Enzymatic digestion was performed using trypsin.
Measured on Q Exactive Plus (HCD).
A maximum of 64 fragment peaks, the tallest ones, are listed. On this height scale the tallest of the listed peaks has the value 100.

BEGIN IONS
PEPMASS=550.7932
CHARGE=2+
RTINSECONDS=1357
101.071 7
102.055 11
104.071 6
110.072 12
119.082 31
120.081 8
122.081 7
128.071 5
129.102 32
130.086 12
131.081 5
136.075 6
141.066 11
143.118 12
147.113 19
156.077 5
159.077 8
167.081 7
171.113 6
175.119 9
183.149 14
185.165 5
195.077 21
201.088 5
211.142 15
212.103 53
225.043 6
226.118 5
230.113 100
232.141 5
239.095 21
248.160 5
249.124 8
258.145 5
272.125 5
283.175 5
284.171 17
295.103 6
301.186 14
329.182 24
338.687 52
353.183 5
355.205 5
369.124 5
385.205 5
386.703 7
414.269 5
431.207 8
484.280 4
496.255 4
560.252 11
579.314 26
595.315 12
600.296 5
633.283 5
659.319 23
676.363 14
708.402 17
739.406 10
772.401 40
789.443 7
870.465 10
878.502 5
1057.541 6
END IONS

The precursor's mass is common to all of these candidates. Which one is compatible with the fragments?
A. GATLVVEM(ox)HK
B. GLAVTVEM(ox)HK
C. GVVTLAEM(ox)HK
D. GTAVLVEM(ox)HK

GTAVLVEM(ox)HK, labeled D.

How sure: 99%
Identified fragments:
102.055	E immonium
110.072	H immonium
129.102	y1-H2O
130.086	y1-NH3
131.081	a2
141.066	b2-H2O
143.118	int AV-CO
147.113	y1
159.077	b2
171.113	int AV
212.103	b3-H2O
230.113	b3
284.171	y2
301.186	a4
329.182	b4
386.703	y6²⁺
431.207	y3
496.255	y4-CH4SO
560.252	y4
659.319	y5
708.402	y6-CH4SO
772.401	y6